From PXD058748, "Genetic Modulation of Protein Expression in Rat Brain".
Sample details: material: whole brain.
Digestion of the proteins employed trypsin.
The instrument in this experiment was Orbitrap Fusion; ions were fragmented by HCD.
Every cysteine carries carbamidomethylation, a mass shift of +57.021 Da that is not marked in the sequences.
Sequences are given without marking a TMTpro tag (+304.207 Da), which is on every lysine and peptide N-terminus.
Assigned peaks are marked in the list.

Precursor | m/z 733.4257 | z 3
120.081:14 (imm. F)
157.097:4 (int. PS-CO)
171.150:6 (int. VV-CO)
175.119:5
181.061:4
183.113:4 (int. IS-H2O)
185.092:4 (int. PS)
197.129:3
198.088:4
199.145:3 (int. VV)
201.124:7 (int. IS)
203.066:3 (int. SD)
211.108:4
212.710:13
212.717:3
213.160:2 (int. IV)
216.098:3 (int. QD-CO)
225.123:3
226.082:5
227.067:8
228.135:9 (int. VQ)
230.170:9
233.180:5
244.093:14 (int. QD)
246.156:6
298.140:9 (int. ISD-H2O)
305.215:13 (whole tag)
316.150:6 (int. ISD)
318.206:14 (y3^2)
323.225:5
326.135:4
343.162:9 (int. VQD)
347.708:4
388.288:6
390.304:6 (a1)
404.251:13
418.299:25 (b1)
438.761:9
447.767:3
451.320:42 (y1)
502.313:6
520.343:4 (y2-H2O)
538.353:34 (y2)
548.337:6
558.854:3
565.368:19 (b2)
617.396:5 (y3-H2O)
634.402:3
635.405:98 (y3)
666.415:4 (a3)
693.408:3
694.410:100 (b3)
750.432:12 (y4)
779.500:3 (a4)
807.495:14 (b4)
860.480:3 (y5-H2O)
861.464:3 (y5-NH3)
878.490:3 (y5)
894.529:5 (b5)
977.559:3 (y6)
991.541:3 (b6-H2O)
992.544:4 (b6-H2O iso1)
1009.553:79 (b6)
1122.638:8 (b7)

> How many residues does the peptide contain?
The peptide has 14 residues.

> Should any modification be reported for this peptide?
No, there is none to report.

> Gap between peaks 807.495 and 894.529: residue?
With a residue mass of 87.032, serine (S) matches the gap of 87.034.

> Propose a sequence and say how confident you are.
LFEISDIVVQDPSK (very strong, 99%)

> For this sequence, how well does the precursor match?
Theoretical m/z 733.4237; mass error +2.8 ppm.

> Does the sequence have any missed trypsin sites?
Count: 0.

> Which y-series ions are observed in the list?
y1, y2, y3, y4, y5 and y6.